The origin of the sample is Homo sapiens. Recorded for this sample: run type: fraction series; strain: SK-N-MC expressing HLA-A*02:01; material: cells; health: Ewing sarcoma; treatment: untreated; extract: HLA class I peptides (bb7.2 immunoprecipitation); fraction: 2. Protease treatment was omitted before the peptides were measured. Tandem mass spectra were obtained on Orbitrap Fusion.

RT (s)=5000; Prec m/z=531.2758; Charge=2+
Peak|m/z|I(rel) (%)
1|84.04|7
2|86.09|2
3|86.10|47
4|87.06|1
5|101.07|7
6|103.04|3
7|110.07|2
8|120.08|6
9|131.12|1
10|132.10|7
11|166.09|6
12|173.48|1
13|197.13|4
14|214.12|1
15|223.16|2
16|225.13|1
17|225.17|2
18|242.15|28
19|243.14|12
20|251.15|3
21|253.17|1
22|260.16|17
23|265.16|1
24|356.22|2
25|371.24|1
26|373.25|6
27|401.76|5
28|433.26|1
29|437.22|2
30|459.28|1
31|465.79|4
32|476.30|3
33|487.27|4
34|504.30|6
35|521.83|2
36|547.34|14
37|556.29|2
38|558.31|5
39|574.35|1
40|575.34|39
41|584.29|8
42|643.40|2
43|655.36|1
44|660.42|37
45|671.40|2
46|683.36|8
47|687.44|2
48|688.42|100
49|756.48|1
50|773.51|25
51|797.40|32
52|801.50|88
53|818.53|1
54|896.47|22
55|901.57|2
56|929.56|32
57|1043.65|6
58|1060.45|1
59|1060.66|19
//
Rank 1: HLGEFVNVF
Estimated probability: 0.99
Other possibilities: n/a
Modified residues: none; Elemental formula: C51H72N12O13; Intensity explained: 23%; Cleavages seen: 6 of 8; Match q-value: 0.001; Protein match: DNA damage-binding protein 1 (DDB1, Q16531); Neutral mass: 1060.537 Da; Order taken from the database: H1-L2, G3-E4
Ion assignments: 166.09 y1 | 265.16 y2 | 251.15 b2 | 437.22 b4 | 584.29 b5 | 683.36 b6 | 797.40 b7 | 896.47 b8 | 223.16 a2 | 556.29 a5 | 655.36 a6 | 84.04 imm(E-H2O) | 86.10 imm(L/I) | 87.06 imm(N) | 110.07 imm(H) | 120.08 imm(F)